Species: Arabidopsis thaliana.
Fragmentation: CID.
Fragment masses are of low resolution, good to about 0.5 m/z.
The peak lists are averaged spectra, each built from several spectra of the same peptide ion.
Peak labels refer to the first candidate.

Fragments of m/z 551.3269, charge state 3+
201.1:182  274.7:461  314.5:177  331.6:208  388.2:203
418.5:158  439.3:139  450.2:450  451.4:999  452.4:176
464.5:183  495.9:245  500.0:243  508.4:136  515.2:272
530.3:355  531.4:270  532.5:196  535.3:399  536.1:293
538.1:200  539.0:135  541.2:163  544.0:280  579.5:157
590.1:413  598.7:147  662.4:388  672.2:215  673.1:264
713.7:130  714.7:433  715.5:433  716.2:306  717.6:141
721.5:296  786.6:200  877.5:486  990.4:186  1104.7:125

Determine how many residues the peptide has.
Its length is 9 residues.

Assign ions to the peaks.
* 274.7 = y2^2+
* 388.2 = y4^2+
* 418.5 = b1
* 439.3 = b5^2+
* 451.4 = y1
* 452.4 = y1 13C
* 495.9 = b6^2+
* 530.3 = y2-H2O
* 544.0 = b7-H2O^2+
* 662.4 = y3
* 717.6 = b4
* 877.5 = b5
* 990.4 = b6
* 1104.7 = b7

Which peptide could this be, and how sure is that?
(+304.21)-LLDAC(+57.02)INPK(+304.21)
Confidence: firm
Not ruled out: n/a

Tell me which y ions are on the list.
y1, y2, y3 and y4.

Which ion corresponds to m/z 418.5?
The peak at m/z 418.5 is b1: the first residue (L), charge 1+.

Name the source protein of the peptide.
Coproporphyrinogen-III oxidase 1, chloroplastic (CPX1, Q9LR75), residues 375 to 383.